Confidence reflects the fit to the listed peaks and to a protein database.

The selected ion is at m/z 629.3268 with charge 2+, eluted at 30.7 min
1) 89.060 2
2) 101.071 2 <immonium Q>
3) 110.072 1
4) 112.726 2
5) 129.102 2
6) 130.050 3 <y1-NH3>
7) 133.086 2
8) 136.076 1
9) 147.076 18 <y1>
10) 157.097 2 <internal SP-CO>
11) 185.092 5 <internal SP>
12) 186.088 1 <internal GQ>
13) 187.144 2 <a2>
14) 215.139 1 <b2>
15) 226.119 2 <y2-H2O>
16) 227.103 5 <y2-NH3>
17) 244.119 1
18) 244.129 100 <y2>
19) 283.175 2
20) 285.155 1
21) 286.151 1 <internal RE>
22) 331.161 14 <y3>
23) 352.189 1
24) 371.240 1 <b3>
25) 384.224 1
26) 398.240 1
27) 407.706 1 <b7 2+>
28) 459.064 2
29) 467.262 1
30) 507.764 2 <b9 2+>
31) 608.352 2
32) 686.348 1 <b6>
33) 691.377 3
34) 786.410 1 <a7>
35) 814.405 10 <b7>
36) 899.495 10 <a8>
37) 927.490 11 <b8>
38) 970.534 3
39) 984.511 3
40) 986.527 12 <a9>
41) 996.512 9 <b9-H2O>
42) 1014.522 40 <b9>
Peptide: TIREEGQISPQ
Certainty: 99%
Other candidates: none
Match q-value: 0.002 | Precursor neutral mass: 1256.639 Da | Residues the ladder does not order: T1-I2, E4-G6

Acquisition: The sample under study is from Caenorhabditis elegans. Sample details: material: whole worms; genotype: wild type; time: day 5 of adulthood; extract: diGly (K-ε-GG) peptide enrichment; treatment: vector RNAi (control). Protease: trypsin. Spectra were recorded on Q Exactive HF using HCD fragmentation.